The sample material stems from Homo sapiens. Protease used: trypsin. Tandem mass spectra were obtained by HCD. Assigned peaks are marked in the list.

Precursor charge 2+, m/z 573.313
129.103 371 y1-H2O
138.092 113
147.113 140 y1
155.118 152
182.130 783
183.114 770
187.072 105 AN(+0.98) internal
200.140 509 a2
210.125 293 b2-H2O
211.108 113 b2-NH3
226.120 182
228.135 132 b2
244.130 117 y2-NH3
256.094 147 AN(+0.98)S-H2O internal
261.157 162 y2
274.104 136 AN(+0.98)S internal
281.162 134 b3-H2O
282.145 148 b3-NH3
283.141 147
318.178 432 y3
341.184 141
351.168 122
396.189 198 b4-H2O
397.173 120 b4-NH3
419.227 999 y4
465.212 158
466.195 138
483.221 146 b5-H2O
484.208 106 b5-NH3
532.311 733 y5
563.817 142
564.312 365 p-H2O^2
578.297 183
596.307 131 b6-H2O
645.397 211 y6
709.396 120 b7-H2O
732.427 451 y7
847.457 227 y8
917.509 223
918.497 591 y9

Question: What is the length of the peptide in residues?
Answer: 11 residues long.

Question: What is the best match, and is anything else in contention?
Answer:
1) QVAN(+0.98)SIITGNK [very high]

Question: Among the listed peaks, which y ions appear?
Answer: y1, y2, y3, y4, y5, y6, y7, y8 and y9.

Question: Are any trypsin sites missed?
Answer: Missed sites: 0.